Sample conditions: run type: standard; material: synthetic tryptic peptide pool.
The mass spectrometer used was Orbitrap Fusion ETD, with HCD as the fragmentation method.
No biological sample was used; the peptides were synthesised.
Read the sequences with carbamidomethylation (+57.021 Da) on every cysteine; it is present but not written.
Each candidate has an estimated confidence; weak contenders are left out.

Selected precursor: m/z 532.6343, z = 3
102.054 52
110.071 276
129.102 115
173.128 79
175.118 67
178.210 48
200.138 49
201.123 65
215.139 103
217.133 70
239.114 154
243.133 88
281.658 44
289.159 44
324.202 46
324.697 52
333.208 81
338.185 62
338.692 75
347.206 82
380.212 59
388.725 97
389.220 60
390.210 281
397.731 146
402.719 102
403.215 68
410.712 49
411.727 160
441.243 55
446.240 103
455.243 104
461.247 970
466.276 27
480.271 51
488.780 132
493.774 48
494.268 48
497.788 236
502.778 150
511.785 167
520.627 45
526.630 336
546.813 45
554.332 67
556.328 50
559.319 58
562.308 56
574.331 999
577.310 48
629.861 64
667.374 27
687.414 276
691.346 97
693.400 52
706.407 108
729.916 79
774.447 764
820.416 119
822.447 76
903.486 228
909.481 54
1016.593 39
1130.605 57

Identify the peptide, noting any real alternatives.
1. HTVKNLESLLATNR, high

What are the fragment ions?
- 175.118: y1
- 289.159: y2
- 390.210: y3
- 461.247: y4
- 574.331: y5
- 687.414: y6
- 774.447: y7
- 903.486: y8
- 629.861: y11^2
- 729.916: y13^2
- 239.114: b2
- 338.185: b3
- 466.276: b4
- 693.400: b6
- 347.206: b6^2
- 822.447: b7
- 411.727: b7^2
- 909.481: b8
- 455.243: b8^2
- 511.785: b9^2
- 562.308: b5-H2O
- 281.658: b5-H2O^2
- 338.692: b6-NH3^2
- 402.719: b7-H2O^2
- 403.215: b7-NH3^2
- 446.240: b8-H2O^2
- 502.778: b9-H2O^2
- 559.319: b10-H2O^2
- 526.630: precursor-H2O^3
- 173.128: internal TV-CO
- 201.123: internal TV
- 215.139: internal LE-CO
- 243.133: internal LE
- 102.054: Imm-E
- 110.071: Imm-H

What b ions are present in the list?
b2, b3, b4, b6, b7, b8 and b9.